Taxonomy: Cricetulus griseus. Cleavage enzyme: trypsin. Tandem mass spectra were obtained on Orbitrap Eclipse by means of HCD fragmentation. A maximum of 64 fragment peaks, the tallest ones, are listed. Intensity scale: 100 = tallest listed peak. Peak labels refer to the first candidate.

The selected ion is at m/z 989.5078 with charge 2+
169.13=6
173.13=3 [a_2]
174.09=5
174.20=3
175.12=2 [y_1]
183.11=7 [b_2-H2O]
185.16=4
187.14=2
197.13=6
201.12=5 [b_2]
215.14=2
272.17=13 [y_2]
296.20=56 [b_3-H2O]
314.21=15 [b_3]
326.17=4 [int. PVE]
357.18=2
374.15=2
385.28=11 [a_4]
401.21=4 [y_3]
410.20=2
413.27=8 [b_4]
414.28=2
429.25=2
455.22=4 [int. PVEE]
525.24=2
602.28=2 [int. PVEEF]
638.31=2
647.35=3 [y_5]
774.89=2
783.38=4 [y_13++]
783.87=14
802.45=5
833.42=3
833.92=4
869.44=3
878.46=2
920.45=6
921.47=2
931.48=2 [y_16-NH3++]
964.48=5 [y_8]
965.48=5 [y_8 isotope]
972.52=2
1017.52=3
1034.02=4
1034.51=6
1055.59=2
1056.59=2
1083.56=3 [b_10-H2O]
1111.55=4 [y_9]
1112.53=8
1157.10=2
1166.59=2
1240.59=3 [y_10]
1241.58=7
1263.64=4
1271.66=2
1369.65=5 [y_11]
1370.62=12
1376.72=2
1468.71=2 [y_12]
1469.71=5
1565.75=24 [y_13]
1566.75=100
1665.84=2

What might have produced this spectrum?
VTLVPVEEFSTEFVEPR
How sure: 99%

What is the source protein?
Laminin subunit alpha-5 (Lama5, G3HGW6), residues 1192 to 1208; number of other genes with the same peptide: 1.

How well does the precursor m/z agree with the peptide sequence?
Compared with the calculated m/z (989.5120), the error amounts to -4.3 ppm.

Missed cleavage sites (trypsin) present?
Zero missed sites.